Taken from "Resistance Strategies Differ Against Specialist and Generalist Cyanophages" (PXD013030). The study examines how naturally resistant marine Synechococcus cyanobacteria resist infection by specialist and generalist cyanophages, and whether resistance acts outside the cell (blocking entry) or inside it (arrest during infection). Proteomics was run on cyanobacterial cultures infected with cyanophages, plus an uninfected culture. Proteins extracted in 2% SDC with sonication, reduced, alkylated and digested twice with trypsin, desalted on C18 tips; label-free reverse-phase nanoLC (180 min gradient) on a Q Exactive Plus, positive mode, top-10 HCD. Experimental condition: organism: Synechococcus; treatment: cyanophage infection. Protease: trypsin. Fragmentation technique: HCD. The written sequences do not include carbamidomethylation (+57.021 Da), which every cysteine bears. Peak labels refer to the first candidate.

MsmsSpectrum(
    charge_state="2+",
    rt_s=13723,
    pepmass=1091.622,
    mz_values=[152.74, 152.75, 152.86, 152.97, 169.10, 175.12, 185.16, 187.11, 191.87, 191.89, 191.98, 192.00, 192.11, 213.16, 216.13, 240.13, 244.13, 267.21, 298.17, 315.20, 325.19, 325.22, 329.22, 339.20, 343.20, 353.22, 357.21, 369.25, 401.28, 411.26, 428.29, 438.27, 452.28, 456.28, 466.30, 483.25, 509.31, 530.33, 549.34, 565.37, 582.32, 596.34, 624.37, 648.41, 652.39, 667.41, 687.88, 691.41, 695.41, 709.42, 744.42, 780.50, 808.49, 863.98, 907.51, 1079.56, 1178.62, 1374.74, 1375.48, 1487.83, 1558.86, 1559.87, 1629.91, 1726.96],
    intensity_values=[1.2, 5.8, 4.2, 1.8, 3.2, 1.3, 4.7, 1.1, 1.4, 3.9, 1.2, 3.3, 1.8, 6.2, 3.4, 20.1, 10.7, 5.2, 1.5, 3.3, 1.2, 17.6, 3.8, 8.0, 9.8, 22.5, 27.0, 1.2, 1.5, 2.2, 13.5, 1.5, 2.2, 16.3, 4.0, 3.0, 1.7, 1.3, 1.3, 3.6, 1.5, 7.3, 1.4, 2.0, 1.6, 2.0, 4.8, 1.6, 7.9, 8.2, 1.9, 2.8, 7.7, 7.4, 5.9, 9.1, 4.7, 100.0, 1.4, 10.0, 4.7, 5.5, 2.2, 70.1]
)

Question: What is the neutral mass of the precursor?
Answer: Neutral mass: 2181.229 Da; formula: (m/z − 1.00728) × 2.

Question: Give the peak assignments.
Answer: PA internal = 169.10 | y(1) = 175.12 | a(2) = 185.16 | VS internal = 187.11 | b(2) = 213.16 | PAA internal = 240.13 | VSG internal = 244.13 | a(4) = 329.22 | b(4)-H2O = 339.20 | VSGV internal = 343.20 | PAAI internal = 353.22 | b(4) = 357.21 | y(3) = 401.28 | a(5) = 428.29 | b(5)-H2O = 438.27 | b(5) = 456.28 | y(4) = 530.33 | PAAIPV internal = 549.34 | b(7) = 624.37 | a(8) = 667.41 | y(12)^2 = 687.88 | b(8) = 695.41 | y(13)^2 = 744.42 | a(9) = 780.50 | b(9) = 808.49 | y(16)^2 = 863.98 | y(7) = 907.51 | y(9) = 1079.56 | y(10) = 1178.62 | y(12) = 1374.74 | y(13) = 1487.83 | y(14) = 1558.86 | y(14) M+1 = 1559.87 | y(15) = 1629.91 | y(16) = 1726.96

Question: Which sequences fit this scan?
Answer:
1. IVSGVPAAIPVVGDFMVELLR	99%

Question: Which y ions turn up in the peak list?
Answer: y1, y3, y4, y7, y9, y10, y12, y13, y14, y15 and y16.

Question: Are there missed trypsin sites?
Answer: No, none.

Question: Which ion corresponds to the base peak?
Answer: What appears at m/z 1374.74 is y(12), namely the last 12 residues (PVVGDFMVELLR), charge 1+.

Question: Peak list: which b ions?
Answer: b2, b4, b5, b7, b8 and b9.